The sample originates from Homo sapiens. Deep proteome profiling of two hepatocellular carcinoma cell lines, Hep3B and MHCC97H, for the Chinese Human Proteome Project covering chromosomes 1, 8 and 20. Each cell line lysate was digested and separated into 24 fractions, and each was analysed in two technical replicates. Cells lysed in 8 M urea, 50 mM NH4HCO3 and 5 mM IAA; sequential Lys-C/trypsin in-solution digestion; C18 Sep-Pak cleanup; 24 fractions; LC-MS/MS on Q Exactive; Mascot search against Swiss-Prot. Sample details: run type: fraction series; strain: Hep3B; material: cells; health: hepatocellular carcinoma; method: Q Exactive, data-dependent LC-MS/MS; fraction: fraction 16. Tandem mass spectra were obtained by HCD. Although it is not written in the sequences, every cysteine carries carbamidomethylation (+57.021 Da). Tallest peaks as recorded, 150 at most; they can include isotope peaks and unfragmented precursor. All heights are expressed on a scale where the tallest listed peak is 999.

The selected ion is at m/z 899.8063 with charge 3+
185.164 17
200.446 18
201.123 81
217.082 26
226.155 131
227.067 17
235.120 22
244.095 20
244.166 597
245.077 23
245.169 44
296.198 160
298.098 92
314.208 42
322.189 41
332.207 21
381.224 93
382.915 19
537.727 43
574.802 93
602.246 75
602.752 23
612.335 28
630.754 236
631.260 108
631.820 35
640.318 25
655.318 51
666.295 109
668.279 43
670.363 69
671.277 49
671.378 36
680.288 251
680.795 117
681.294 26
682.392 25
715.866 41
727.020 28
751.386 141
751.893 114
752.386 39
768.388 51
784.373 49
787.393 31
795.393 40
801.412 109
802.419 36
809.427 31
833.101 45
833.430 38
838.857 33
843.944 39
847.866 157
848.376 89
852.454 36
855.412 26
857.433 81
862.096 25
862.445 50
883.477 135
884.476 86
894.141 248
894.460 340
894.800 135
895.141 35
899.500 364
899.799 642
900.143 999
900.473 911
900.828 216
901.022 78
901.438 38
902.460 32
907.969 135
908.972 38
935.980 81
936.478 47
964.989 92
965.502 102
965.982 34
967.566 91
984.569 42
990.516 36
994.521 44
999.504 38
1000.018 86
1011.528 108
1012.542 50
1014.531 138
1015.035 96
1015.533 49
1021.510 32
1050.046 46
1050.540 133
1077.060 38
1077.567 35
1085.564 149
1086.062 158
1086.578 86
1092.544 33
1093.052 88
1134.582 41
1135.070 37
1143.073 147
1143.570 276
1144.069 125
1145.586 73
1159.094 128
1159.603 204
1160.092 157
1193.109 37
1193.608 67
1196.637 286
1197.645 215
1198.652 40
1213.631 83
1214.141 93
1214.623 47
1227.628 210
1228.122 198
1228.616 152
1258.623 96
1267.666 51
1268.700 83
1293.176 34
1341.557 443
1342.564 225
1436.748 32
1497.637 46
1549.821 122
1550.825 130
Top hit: ISLVTWQRPDAPANHQNVAAFHPK
P(correct): 99%
Monoisotopic mass: 2696.3936 Da
Intensity explained: 45%
Bonds covered: 18 of 23
From protein: Nectin-2 (NECTIN2, Q92692)
Location: 65-88
Organism: Homo sapiens
Assigned peaks: 244.166 [y2+] | 381.224 [y3+] | 670.363 [y6+] | 883.477 [y8+] | 1011.528 [y9+] | 574.802 [y10++] | 631.820 [y11++] | 715.866 [y13++] | 751.386 [y14++] | 857.433 [y16++] | 999.504 [y18++] | 1092.544 [y19++] | 1143.073 [y20++] | 833.101 [y22+++] | 201.123 [b2+] | 314.208 [b3+] | 984.569 [b8+] | 1196.637 [b10+] | 1267.666 [b11+] | 1549.821 [b14+] | 843.944 [b15++] | 907.969 [b16++] | 964.989 [b17++] | 1014.531 [b18++] | 1050.046 [b19++] | 1085.564 [b20++] | 1159.094 [b21++] | 1227.628 [b22++] | 226.155 [y2-H2O+] | 994.521 [y9-NH3+] | 990.516 [y18-H2O++] | 296.198 [b3-H2O+] | 682.392 [b6-H2O+] | 1077.060 [b20-NH3++] | 894.141 [precursor-NH3+++] | 899.799 [precursor+++] | 235.120 [int. HP] | 245.169 [y2+ iso1] | 751.893 [y14++ iso1] | 833.430 [y22+++ iso1] | 884.476 [y8+ iso1] | 1015.035 [b18++ iso1] | 1015.533 [b18++ iso2] | 1077.567 [b20-NH3++ iso1] | 1086.062 [b20++ iso1] | 1143.570 [y20++ iso1] | 1144.069 [y20++ iso2] | 1159.603 [b21++ iso1] | 1197.645 [b10+ iso1] | 1198.652 [b10+ iso2] | 1228.122 [b22++ iso1] | 1228.616 [b22++ iso2] | 1550.825 [b14+ iso1]